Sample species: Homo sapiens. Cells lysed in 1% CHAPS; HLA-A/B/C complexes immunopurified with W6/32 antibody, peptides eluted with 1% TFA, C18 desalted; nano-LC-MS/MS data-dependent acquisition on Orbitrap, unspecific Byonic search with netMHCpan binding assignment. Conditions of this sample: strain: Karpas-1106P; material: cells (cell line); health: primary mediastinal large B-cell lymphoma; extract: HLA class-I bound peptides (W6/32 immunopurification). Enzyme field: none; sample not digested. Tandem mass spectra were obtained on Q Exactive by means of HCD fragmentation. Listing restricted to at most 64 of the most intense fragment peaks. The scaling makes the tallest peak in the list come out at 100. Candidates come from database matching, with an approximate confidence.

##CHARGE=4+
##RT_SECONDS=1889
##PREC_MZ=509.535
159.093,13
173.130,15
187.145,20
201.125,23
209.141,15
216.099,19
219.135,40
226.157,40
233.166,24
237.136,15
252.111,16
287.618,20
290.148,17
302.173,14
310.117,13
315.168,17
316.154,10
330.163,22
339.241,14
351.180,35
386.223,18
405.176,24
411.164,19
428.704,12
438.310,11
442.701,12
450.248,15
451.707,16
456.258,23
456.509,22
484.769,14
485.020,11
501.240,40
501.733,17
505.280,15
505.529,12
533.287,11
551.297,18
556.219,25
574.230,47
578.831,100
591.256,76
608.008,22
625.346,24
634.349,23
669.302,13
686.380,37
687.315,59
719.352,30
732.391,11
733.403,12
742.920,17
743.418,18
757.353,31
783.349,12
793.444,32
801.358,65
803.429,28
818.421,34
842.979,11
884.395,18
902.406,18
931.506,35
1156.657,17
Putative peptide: VNHVTLSQPKIVKWDRD, near certain
Modified residues: none
Elemental formula: C91H147N27O26
Calculated monoisotopic mass: 2034.1011 Da
Cleavages seen: 13 of 16
Species: Homo sapiens
Order not fixed by the main ion series: S7-Q8, P9-K10, R16-D17
Peak annotations: [(290.148, "y2"), (405.176, "y3"), (591.256, "y4"), (719.352, "y5"), (818.421, "y6"), (931.506, "y7"), (1156.657, "y9"), (578.831, "y9^2+"), (386.223, "y9^3+"), (686.380, "y11^2+"), (742.920, "y12^2+"), (793.444, "y13^2+"), (842.979, "y14^2+"), (608.008, "y15^3+"), (456.258, "y15^4+"), (484.769, "y16^4+"), (351.180, "b3"), (450.248, "b4"), (551.297, "b5"), (574.230, "y4-NH3"), (287.618, "y4-NH3^2+"), (634.349, "y10-NH3^2+"), (533.287, "b5-H2O"), (733.403, "b7-H2O"), (505.280, "p-NH3^4+"), (173.130, "int VT-CO"), (201.125, "int VT"), (209.141, "int HV-CO"), (216.099, "int SQ"), (226.157, "int PK"), (237.136, "int HV"), (252.111, "int NH"), (302.173, "int TLS"), (339.241, "int PKI"), (438.310, "int PKIV"), (159.093, "W immonium"), (456.509, "y15^4+ iso1"), (485.020, "y16^4+ iso1"), (505.529, "p-NH3^4+ iso1"), (743.418, "y12^2+ iso1")]